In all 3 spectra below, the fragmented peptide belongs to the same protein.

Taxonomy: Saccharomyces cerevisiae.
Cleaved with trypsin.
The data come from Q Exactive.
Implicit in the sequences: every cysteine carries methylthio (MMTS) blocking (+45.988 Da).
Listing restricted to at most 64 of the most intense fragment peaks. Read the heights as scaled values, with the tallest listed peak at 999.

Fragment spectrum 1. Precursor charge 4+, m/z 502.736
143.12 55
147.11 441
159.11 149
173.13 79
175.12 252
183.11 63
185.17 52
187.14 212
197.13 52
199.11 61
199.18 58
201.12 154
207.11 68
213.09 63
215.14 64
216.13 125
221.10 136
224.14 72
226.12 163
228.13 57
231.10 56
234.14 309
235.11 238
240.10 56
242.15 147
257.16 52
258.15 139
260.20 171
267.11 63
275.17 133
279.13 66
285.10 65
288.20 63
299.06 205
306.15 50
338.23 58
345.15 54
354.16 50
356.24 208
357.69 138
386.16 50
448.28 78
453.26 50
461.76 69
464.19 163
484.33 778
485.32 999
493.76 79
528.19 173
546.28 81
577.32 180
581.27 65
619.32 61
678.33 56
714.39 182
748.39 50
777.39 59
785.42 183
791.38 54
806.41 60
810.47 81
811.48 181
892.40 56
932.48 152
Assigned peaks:
147.11 → y1
234.14 → y2
448.28 → y4
577.32 → y5
714.39 → y6
357.69 → y6 2+
785.42 → y7
932.48 → y8
619.32 → y11 2+
285.10 → b2
528.19 → b4
386.16 → b6 2+
216.13 → y2-H2O
493.76 → y9-NH3 2+
221.10 → b2-CH4SO
464.19 → b4-CH4SO
306.15 → internal FSA
Possible sequences:
1. HM[Oxidation]QDKDFSAFAHETISK | confident

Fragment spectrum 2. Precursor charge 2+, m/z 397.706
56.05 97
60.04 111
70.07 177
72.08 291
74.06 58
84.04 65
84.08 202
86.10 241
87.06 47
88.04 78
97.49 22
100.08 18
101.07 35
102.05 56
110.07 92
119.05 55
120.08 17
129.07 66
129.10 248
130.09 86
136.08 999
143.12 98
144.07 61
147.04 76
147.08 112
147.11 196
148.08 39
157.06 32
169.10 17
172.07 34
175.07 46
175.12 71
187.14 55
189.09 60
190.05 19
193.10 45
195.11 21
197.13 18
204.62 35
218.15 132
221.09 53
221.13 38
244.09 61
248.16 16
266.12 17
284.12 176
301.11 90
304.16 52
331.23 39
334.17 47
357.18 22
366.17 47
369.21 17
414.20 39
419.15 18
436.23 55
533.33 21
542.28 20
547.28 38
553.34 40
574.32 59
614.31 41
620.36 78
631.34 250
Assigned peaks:
147.11 → y1
218.15 → y2
331.23 → y3
574.32 → y5
631.34 → y6
221.09 → b2
129.10 → y1-H2O
130.09 → y1-NH3
614.31 → y6-NH3
193.10 → a2
301.11 → internal GNE
357.18 → internal NEI
414.20 → internal GNEI
84.04 → immonium E-H2O
84.08 → immonium K-NH3
86.10 → immonium L/I
87.06 → immonium N
102.05 → immonium E
136.08 → immonium Y
Possible sequences:
1. YGNEIAK | confident

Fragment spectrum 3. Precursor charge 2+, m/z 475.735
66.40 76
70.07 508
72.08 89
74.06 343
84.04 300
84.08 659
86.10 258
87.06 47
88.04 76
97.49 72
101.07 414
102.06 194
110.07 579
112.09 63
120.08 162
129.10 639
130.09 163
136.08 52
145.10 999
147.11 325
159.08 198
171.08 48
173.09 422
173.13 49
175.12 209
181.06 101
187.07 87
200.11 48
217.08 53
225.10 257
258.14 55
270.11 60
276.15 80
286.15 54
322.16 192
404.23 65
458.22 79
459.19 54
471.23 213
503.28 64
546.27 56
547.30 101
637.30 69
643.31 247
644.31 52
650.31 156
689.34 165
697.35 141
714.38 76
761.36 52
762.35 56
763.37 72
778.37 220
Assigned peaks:
147.11 → y1
276.15 → y2
503.28 → y4
650.31 → y5
778.37 → y6
173.09 → b2
129.10 → y1-H2O
130.09 → y1-NH3
258.14 → y2-H2O
761.36 → y6-NH3
74.06 → a1
145.10 → a2
84.04 → immonium E-H2O
84.08 → immonium K-NH3
86.10 → immonium L/I
87.06 → immonium N
101.07 → immonium Q
102.06 → immonium E
Possible sequences:
1. TAQM[Oxidation]NLEK | confident

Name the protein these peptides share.
Nucleolar pre-ribosomal-associated protein 1 (URB1, P34241).